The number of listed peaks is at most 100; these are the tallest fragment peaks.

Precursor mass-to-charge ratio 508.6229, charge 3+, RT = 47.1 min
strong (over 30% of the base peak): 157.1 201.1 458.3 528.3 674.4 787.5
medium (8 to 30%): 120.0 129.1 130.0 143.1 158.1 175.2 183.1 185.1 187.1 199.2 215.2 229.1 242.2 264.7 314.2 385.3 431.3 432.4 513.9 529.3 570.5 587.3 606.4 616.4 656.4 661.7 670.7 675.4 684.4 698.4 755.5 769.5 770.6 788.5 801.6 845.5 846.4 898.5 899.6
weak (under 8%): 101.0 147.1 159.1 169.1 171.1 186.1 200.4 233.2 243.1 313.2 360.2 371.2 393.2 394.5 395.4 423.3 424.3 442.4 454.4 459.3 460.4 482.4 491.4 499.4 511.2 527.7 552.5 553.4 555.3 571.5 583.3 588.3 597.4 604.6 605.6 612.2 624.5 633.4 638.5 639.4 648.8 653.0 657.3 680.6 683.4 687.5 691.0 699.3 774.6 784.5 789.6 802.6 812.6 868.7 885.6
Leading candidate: ALEALKELQPAQGR
How sure: near certain, 99%
Modified residues: none
Calculated mass: 1522.8467 Da
Mass error: +0.1 ppm
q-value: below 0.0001
Residues the ladder does not order: A1-L2, Q12-G13
What each peak is:
157.1	a2 or y1-H2O
175.2	y1
185.1	b2
264.7	y5^2+
314.2	b3
360.2	y3
385.3	b4 or y7^2+
431.3	y4
513.9	y9^2+
528.3	y5
529.3	y5 13C
570.5	y10^2+
656.4	y6
657.3	y6 13C
670.7	y12^2+
755.5	b7
769.5	y7
770.6	y7 13C
868.7	b8
898.5	y8
899.6	y8 13C

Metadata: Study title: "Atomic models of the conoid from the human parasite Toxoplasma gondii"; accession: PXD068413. The sample originates from Toxoplasma gondii. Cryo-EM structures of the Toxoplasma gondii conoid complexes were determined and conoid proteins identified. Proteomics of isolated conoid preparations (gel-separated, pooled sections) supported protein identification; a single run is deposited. The peptides come from proteins digested with trypsin. The measurements were made on Orbitrap Eclipse. Fragments were measured at unit resolution, so match them within 0.5 m/z.